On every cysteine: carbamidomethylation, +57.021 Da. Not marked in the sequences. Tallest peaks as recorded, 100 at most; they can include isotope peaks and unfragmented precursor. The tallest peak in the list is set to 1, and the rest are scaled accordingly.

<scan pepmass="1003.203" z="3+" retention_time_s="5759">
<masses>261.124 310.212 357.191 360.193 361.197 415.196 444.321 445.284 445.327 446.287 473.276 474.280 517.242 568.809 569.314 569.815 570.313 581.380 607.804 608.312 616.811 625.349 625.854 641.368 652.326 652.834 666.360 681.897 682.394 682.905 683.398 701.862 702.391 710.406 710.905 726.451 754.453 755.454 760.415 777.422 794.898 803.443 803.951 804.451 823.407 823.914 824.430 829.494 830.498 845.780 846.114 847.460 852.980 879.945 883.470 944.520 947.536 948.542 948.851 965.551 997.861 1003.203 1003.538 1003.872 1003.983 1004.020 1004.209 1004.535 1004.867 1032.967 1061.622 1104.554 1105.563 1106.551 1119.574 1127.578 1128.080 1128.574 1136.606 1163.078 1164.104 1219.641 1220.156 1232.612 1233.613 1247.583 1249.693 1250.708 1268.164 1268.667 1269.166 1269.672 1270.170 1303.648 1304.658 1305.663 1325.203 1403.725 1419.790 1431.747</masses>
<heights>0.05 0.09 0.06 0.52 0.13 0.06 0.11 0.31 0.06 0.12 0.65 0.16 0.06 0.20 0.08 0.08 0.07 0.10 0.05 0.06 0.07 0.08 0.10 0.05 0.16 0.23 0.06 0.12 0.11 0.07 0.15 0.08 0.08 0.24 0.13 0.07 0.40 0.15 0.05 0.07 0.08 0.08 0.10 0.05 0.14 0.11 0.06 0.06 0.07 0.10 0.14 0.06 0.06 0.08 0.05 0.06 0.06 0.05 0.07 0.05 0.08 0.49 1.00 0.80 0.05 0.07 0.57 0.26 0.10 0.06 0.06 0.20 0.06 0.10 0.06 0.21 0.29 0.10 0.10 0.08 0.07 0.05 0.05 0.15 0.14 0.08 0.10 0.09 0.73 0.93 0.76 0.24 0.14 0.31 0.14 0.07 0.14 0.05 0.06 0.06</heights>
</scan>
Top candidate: YPVIPLAPNNGLLGWVAQCDTFHALIK, favoured; or PYVIPLAPNNGLLGWVAQCDTFHALIK, outside chance
Precursor neutral mass: 3006.587 Da
Peak identities (best match):
b2	261.124
internal PVI	310.212
internal LGW	357.191
b3	360.193
b3 13C	361.197
y4	444.321
a4	445.284
y4 13C	445.327
a4 13C	446.287
b4	473.276
b4 13C	474.280
y5	581.380
y10-H2O^2	607.804
y10^2	616.811
y11^2	652.326
y12^2	701.862
a7	726.451
b7	754.453
b7 13C	755.454
y13^2	794.898
y14^2	823.407
y14^2 13C	823.914
y7	829.494
y15^2	879.945
y24^3	883.470
y8	944.520
b9-H2O	947.536
b9-H2O 13C	948.542
y26^3	948.851
b9	965.551
parent^3	1003.203
parent^3 13C	1003.538
parent^3 13C2	1003.872
parent^3 13C3	1004.209
y9	1104.554
y9 13C	1105.563
b11-NH3	1119.574
y20^2	1127.578
y20^2 13C	1128.080
y20^2 13C2	1128.574
b11	1136.606
y21^2	1163.078
y22^2	1219.641
y10	1232.612
y10 13C	1233.613
b12	1249.693
y23^2	1268.164
y23^2 13C	1268.667
y23^2 13C2	1269.166
y23^2 13C3	1269.672
y11	1303.648
y11 13C	1304.658
y11 13C2	1305.663
b14	1419.790

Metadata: Origin (species): Adineta vaga. Sample conditions: material: whole animal soluble protein extract. The digestion used trypsin. Data acquired on timsTOF Pro.